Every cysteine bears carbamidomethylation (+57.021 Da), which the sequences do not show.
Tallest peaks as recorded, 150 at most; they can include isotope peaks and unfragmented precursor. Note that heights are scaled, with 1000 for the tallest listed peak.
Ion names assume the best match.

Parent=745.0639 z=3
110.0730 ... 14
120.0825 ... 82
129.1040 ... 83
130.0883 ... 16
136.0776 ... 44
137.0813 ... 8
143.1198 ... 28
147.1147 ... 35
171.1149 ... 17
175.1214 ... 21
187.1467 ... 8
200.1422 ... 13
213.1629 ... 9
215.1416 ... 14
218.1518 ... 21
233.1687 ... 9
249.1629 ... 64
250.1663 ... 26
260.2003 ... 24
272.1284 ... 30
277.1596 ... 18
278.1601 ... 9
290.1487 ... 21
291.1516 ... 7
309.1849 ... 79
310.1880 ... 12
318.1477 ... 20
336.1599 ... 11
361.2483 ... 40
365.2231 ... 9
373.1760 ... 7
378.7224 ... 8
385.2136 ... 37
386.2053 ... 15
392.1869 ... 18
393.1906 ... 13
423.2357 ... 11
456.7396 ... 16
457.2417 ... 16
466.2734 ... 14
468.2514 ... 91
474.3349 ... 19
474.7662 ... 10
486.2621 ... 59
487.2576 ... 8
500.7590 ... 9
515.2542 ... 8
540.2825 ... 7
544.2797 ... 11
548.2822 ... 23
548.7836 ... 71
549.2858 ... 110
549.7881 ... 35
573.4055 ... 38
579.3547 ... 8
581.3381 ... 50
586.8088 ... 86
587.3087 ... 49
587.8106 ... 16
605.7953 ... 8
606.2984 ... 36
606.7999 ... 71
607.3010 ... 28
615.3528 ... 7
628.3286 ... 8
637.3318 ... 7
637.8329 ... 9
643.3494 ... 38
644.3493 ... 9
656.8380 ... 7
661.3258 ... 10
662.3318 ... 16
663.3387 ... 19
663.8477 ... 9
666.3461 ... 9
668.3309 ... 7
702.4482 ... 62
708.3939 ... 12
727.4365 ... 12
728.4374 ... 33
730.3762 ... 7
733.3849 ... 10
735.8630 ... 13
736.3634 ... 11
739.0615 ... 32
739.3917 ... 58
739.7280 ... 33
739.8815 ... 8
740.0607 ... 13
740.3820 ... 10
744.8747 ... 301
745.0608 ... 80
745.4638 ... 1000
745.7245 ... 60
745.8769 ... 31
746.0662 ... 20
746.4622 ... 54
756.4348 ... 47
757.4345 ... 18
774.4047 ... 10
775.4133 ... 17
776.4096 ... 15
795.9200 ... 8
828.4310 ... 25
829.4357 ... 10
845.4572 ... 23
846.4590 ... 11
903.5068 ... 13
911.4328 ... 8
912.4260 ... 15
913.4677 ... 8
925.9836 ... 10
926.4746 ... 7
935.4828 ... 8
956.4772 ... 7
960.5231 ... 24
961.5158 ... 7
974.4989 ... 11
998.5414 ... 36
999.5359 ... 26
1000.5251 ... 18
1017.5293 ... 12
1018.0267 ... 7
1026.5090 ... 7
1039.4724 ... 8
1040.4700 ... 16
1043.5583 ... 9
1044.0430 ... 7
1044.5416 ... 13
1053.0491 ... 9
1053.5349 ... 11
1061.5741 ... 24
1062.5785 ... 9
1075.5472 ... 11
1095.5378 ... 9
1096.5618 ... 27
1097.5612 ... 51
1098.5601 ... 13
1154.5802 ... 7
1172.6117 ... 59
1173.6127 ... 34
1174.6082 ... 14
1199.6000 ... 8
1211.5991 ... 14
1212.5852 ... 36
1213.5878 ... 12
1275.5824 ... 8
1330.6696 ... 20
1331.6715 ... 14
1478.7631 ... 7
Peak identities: 147.11 is y1 | 218.15 is y2 | 365.22 is y3 | 466.27 is y4 | 579.35 is y5 | 708.39 is y6 | 845.46 is y7 | 423.24 is y7(2+) | 974.50 is y8 | 1075.55 is y9 | 1172.61 is y10 | 586.81 is y10(2+) | 637.33 is y11(2+) | 1330.67 is y12 | 795.92 is y14(2+) | 1017.53 is y19(2+) | 1053.05 is y20(2+) | 200.14 is b2 | 386.21 is b4 | 487.26 is b5 | 544.28 is b6 | 643.35 is b7 | 756.43 is b8 | 378.72 is b8(2+) | 903.51 is b9 | 960.52 is b10 | 1061.57 is b11 | 1044.04 is b20(2+) | 129.10 is y1-18 | 130.09 is y1-17 | 828.43 is y7-17 | 1154.58 is y10-18 | 628.33 is y11-18(2+) | 656.84 is y12-18(2+) | 730.38 is y13-18(2+) | 1043.56 is b11-18 | 1044.54 is b11-17 | 925.98 is b18-18(2+) | 615.35 is a7 | 728.44 is a8 | 739.06 is p-18(3+) | 739.39 is p-17(3+) | 745.06 is p(3+) | 373.18 is internal DTGV | 110.07 is immonium H | 120.08 is immonium F | 587.31 is y10(2+) 13C | 587.81 is y10(2+) 13C2 | 637.83 is y11(2+) 13C | 644.35 is b7 13C | 739.73 is p-17(3+) 13C | 740.06 is p-17(3+) 13C2 | 757.43 is b8 13C | 829.44 is y7-17 13C | 846.46 is y7 13C | 1018.03 is y19(2+) 13C | 1062.58 is b11 13C | 1173.61 is y10 13C | 1174.61 is y10 13C2 | 1331.67 is y12 13C
ID: KAADTGVLFGTPTEHEITFAK (very strong, 99%)
PTMs: none
Chemical formula: C101H157N25O32
Precursor error: +12.2 ppm
Share of listed intensity explained: 28%
Backbone bonds with an ion: 19 of 20
Residues whose order the peaks leave open: A3-D4

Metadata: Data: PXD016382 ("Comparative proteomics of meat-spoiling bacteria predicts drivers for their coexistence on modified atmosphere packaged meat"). Recorded for this sample: material: bacterial cells; medium: meat simulation medium; time: exponential growth phase. Digest: trypsin. MS/MS on Q Exactive HF-X, fragmentation by HCD.